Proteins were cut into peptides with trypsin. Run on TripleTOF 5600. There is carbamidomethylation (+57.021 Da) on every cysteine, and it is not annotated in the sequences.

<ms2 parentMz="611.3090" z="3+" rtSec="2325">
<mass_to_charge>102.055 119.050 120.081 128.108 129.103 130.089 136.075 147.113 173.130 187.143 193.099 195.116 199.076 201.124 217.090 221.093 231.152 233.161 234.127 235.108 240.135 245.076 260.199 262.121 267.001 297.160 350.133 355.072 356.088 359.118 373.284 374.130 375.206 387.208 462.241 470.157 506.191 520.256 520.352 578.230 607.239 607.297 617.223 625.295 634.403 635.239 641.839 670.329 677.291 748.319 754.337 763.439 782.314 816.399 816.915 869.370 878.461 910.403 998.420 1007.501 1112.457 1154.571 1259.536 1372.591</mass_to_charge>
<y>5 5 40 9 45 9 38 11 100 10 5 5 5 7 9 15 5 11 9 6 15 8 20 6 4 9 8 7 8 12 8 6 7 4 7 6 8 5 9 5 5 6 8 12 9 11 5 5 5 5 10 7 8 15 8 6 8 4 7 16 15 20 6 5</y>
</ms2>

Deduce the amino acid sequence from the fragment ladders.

Precursor record: m/z 611.3090 | charge 3+ | neutral mass 1830.905 Da.

y series, C-terminal end first, starting from the mass of water plus a proton (19.018):
y1 147.113: +128.095 = K
y2 260.199: +113.086 = L/I
y3 373.284: +113.085 = L/I
y4 520.352: +147.068 = F
y5 634.403: +114.051 = N
y6 763.439: +129.036 = E
y7 878.461: +115.022 = D
y8 1007.501: +129.040 = E
y9 1154.571: +147.070 = F
Subtract the last y ion from the whole peptide (MH+): 677.34 = residues not identified by this step

That gives [677.34 Da]FEDENFLLK; these steps do not settle the rest. I and L are not distinguished.

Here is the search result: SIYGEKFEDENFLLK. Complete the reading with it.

SIYGEK weighs 677.338, for the gap of 677.34.
Whole peptide: calculated 1830.904 Da, measured 1830.905.

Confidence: confident, 99%
What each peak is: {"immonium E": 102.055, "immonium F": 120.081, "y(1)-H2O": 129.103, "y(1)-NH3": 130.089, "immonium Y": 136.075, "y(1)": 147.113, "a(2)": 173.130, "y(3) 2+": 187.143, "int YG-CO": 193.099, "b(2)": 201.124, "int YG": 221.093, "int NF-CO": 234.127, "int ED": 245.076, "y(2)": 260.199, "int NF": 262.121, "int YGE": 350.133, "int DEN": 359.118, "y(3)": 373.284, "int NFL": 375.206, "int DENF": 506.191, "y(4)": 520.352, "y(5)": 634.403, "y(10) 2+": 641.839, "y(6)": 763.439, "y(13) 2+": 816.399, "y(7)": 878.461, "y(8)": 1007.501, "y(9)": 1154.571}